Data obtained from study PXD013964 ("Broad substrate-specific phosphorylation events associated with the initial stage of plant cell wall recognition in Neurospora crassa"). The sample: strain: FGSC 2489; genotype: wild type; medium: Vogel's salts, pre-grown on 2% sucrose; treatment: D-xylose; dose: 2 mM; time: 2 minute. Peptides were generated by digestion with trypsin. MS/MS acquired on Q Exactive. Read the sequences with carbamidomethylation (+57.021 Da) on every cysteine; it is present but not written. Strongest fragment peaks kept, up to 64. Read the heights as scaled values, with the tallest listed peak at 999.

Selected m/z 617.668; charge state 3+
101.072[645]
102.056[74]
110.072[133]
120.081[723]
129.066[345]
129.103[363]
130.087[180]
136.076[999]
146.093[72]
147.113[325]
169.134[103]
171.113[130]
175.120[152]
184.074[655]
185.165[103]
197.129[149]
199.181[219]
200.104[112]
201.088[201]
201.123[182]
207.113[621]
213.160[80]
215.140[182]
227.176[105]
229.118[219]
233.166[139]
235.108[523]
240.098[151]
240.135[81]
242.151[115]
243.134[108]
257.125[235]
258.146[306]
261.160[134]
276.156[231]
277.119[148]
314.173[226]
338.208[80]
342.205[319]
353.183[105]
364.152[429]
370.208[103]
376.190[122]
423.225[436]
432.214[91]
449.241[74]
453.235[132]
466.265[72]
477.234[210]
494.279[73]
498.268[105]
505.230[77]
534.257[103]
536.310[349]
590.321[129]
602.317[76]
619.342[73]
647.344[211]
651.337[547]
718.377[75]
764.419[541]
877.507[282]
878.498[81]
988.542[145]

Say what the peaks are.
y1 +K: 147.11
y2 +E: 276.16
y3 +F: 423.23
y4 +L: 536.31
y5 +D: 651.34
y6 +I: 764.42
y7 +L: 877.51
b2 +YA: 235.11
b3 +E: 364.15
b4 +L: 477.23
b5 +L: 590.32
b6 +G: 647.34
b7 +A: 718.38
y1-H2O: 129.10
y1-NH3: 130.09
y2-H2O: 258.15
y8-NH3: 988.54
y8-H2O++: 494.28
a2: 207.11
a4: 449.24
GA internal: 129.07
LG internal: 171.11
LL-CO internal: 199.18
AQ internal: 200.10
AE internal: 201.09
ID-CO internal: 201.12
EL-CO internal: 215.14
LL internal: 227.18
ID internal: 229.12
LF-CO internal: 233.17
QL internal: 242.15
EL internal: 243.13
QQ internal: 257.13
LF internal: 261.16
FE internal: 277.12
AEL internal: 314.17
LID internal: 342.21
QQL internal: 370.21
DLF internal: 376.19
DLFE internal: 505.23
Imm-Q: 101.07
Imm-E: 102.06
Imm-F: 120.08
Imm-Y: 136.08

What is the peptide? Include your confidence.
YAELLGAQQLIDLFEK (prob. 0.99)